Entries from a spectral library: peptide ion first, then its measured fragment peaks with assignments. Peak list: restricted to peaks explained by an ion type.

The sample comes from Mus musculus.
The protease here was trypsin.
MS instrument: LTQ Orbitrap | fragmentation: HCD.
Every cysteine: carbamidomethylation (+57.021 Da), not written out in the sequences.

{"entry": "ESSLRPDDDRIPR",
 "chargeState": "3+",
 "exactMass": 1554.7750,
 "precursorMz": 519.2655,
 "mz": [158.092, 173.129, 175.119, 189.087, 199.071, 201.122, 213.086, 255.144, 262.669, 271.182, 272.135, 272.171, 286.103, 320.183, 328.695, 386.209, 476.252, 483.737, 492.249, 513.262, 524.330, 555.286, 561.787, 573.298, 577.260, 586.268, 618.327, 639.357, 661.843, 705.361, 767.365, 785.380, 882.401, 900.405, 966.463],
 "intensity": [2, 3, 12, 3, 3, 2, 2, 5, 3, 38, 2, 12, 3, 5, 100, 19, 6, 2, 20, 11, 2, 3, 6, 5, 3, 2, 4, 2, 8, 7, 3, 13, 9, 40, 3],
 "annotation": ["y1-NH3", "int(SL-CO)", "y1", "a2", "b2-H2O", "int(SL)", "int(PD)", "y2-NH3", "y4-NH3^2", "y4^2", "int(DR)", "y2", "b3-H2O", "y5-NH3^2", "y5^2", "y6^2", "y12^3", "y8-NH3^2", "y8^2", "p-H2O^3", "y4-NH3", "b5-H2O", "y9-NH3^2", "b5", "b10-H2O^2", "b10^2", "y10-NH3^2", "y5-NH3", "y11-NH3^2", "y12-NH3^2", "b7-H2O", "b7", "b8-H2O", "b8", "y8-NH3"]}
Assignment confidence: high, 99%